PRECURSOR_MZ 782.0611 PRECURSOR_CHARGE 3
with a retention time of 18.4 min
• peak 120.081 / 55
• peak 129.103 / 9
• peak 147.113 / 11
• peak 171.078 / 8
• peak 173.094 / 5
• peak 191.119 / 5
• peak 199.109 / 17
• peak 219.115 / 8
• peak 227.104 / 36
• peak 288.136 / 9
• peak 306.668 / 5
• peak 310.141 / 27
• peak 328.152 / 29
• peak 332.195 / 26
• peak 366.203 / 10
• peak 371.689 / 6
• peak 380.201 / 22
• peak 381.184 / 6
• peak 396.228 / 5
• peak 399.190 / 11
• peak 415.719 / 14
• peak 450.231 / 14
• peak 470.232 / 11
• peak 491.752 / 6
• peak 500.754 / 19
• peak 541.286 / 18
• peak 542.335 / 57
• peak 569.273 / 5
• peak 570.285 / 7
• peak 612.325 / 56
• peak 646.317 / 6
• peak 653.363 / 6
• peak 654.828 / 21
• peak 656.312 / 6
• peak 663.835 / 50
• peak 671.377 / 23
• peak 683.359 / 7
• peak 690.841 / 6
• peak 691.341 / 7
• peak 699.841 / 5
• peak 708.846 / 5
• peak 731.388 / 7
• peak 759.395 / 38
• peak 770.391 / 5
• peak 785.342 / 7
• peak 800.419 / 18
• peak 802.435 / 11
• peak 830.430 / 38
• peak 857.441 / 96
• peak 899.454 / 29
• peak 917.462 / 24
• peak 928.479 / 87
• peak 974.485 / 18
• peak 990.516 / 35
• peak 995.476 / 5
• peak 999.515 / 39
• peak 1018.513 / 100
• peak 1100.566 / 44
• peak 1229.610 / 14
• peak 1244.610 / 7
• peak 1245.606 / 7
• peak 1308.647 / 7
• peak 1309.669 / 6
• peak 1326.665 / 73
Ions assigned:
m/z 120.08: F immonium
m/z 129.10: y1-H2O
m/z 147.11: y1
m/z 173.09: int TA
m/z 191.12: int AF-CO
m/z 199.11: int TP
m/z 219.12: int AF
m/z 227.10: int PE
m/z 306.67: b7 2+
m/z 310.14: int TPE-H2O
m/z 328.15: int TPE
m/z 332.20: y3
m/z 371.69: b8-NH3 2+
m/z 380.20: b8 2+
m/z 396.23: int PIGQ
m/z 399.19: int PETA
m/z 415.72: b9 2+
m/z 450.23: b10-H2O 2+
m/z 491.75: y10-NH3 2+
m/z 500.75: b11-H2O 2+
m/z 541.29: b6
m/z 542.34: y5
m/z 612.33: b7
m/z 653.36: y6-H2O
m/z 654.83: y13-H2O 2+
m/z 663.84: y13 2+
m/z 671.38: y6
m/z 699.84: b15-H2O 2+
m/z 708.85: b15 2+
m/z 759.40: b8
m/z 800.42: y7
m/z 802.44: a9
m/z 830.43: b9
m/z 857.44: y8
m/z 899.45: b10-H2O
m/z 917.46: b10
m/z 928.48: y9
m/z 990.52: a11
m/z 999.52: y10
m/z 1018.51: b11
m/z 1100.57: y11
m/z 1229.61: y12
m/z 1244.61: b13
m/z 1245.61: b13 iso1
m/z 1308.65: y13-H2O
m/z 1326.67: y13
Possible peptides:
  GRGQAAAFASTPETAAGEEPIGQK (0.99)
Molecular formula: C99H158N30O36
Mass error: +6.8 ppm
Matched intensity: 90%
Source protein: UPF0251 protein C3Y92_03360 (C3Y92_03360, A0A4P6HGU3)

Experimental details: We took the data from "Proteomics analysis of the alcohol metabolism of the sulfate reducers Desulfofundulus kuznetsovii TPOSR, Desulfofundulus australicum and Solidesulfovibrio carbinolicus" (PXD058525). Recorded for this sample: material: cells; genotype: wild type; treatment: electron donor: ethanol; dose: 20 mM; medium: sulfate basal medium with cobalt and vitamin B12; time: mid-exponential phase. The digestion used trypsin. Instrument used: Orbitrap Exploris 480. Fragmentation used: HCD.